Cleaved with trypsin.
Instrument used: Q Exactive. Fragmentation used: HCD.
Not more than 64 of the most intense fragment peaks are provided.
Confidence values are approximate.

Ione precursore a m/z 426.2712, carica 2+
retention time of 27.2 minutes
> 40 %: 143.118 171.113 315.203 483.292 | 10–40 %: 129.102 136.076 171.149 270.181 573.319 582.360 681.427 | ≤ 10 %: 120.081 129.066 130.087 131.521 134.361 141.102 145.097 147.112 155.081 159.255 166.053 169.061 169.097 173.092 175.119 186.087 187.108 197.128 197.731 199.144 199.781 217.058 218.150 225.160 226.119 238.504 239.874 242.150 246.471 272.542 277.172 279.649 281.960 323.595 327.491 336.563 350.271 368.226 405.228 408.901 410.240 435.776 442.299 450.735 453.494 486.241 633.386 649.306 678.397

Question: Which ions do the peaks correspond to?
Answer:
y1-H2O 129.10
y1-NH3 130.09
internal PA-CO 141.10
a2 143.12
y1 147.11
internal PA 169.10
b2 171.11
internal VV-CO 171.15
internal VP 197.13
internal VV 199.14
y2 218.15
y5++ 242.15
b3 270.18
y3 315.20
y5 483.29
y6 582.36
y7 681.43

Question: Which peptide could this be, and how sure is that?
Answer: AVVVPAPAK
Reliability: very strong, 99%